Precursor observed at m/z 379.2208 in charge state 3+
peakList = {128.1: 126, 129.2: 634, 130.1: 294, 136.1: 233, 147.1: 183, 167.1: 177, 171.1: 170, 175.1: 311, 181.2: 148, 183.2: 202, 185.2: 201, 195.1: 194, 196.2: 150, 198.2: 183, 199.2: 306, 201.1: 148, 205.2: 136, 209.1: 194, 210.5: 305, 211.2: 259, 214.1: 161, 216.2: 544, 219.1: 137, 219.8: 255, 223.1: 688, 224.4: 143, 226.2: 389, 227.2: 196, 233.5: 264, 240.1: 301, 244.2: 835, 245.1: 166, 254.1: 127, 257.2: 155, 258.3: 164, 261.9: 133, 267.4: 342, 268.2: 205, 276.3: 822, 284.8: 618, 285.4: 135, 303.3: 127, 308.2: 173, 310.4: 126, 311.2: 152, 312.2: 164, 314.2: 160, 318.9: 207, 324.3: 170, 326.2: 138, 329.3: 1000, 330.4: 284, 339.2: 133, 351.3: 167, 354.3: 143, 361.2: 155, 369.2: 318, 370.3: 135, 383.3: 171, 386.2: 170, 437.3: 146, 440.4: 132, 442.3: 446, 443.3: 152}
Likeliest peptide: KKEPLILS(+79.97)K
Estimated confidence: 0.65
Other contenders: KKEPLIIS(+79.97)K, 0.35
Leucine and isoleucine cannot be told apart here.
Observed mass: 1134.641 Da
Assigned peaks for the first candidate:
ion	m/z
b2++ or y1-H2O	129.2
y1	147.1
y2-H3PO4	216.2
b2	257.2
y2	314.2
y3-H3PO4	329.3
b3	386.2
y7++	440.4

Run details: Sample from Mus musculus. Instrument used: Orbitrap Fusion Lumos. Fragment masses are of low resolution, good to about 0.5 m/z.